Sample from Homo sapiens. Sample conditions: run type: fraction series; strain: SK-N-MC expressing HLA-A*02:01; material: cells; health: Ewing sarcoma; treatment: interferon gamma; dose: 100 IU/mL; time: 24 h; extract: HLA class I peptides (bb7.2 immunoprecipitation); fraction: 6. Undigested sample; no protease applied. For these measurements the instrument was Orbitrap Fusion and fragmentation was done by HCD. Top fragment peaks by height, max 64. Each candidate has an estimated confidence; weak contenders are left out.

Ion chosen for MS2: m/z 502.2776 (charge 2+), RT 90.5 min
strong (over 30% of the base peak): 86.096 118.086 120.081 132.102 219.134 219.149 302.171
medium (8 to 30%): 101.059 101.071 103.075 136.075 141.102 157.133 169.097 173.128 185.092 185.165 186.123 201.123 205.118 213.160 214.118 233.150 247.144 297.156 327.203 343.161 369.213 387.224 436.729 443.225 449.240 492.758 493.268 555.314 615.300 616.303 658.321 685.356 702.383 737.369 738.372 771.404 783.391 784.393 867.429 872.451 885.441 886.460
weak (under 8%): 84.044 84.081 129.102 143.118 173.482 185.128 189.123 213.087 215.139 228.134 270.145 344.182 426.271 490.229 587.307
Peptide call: VLNVEFPSV
Conf.: 99%
Alternative assignments: nothing close
Mass error: +2.0 ppm
Cleavages seen: 7 of 8
Residues whose order the peaks leave open: V1-L2
Annotated peaks: 118.086 (y1), 205.118 (y2), 302.171 (y3), 449.240 (y4), 213.160 (b2), 327.203 (b3), 426.271 (b4), 555.314 (b5), 702.383 (b6), 886.460 (b8), 685.356 (b6-17), 185.165 (a2), 493.268 (p-18(2+)), 185.092 (PS internal), 186.123 (NV-28 internal), 214.118 (NV internal), 228.134 (LN internal), 343.161 (NVE internal), 490.229 (NVEF internal), 84.044 (imm. E-18), 86.096 (imm. L/I), 120.081 (imm. F)